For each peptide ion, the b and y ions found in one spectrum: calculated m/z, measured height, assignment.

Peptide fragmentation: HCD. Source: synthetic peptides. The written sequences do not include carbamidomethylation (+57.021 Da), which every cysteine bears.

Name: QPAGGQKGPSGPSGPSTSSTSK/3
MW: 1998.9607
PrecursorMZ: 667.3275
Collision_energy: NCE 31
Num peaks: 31
147.113 2 y1+
226.119 4 b2+
234.145 3 y2+
297.156 2 b3+
335.193 2 y3+
354.177 1 b4+
397.698 7 y8++
422.225 2 y4+
426.209 2 y9++
509.257 4 y5+
518.251 17 y11++
546.762 9 y12++
590.278 1 y13++
610.304 3 y6+
638.804 6 y14++
667.315 100 y15++
697.336 2 y7+
731.363 3 y16++
794.389 13 y8+
795.392 7 y17++
823.903 3 y18++
833.395 1 b19++
851.411 12 y9+
852.413 10 y19++
887.932 14 y20++
938.443 7 y10+
1035.495 11 y11+
1092.517 6 y12+
1179.549 5 y13+
1276.602 1 y14+
1333.623 2 y15+

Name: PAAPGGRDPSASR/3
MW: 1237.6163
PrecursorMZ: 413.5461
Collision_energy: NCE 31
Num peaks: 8
169.097 41 b2+
175.119 12 y1+
240.134 23 b3+
451.726 12 y9++
500.252 96 y10++
517.273 42 y5+
535.771 86 y11++
571.289 100 y12++

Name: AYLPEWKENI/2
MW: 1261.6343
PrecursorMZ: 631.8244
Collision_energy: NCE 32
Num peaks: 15
132.102 3 y1+
235.108 100 b2+
246.145 3 y2+
348.192 7 b3+
375.187 1 y3+
458.232 63 y7++
503.282 20 y4+
514.774 6 y8++
689.362 25 y5+
760.366 1 b6+
818.404 11 y6+
915.457 54 y7+
1017.504 1 b8+
1028.541 4 y8+
1131.547 1 b9+

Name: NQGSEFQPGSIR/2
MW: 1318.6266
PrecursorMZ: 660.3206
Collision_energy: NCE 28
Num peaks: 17
175.119 5 y1+
243.109 40 b2+
288.203 3 y2+
300.130 8 b3+
375.235 3 y3+
387.162 5 b4+
432.257 4 y4+
516.205 4 b5+
529.309 100 y5+
603.299 3 y11++
657.368 23 y6+
663.273 3 b6+
791.332 5 b7+
804.436 35 y7+
933.479 19 y8+
1020.511 21 y9+
1077.532 90 y10+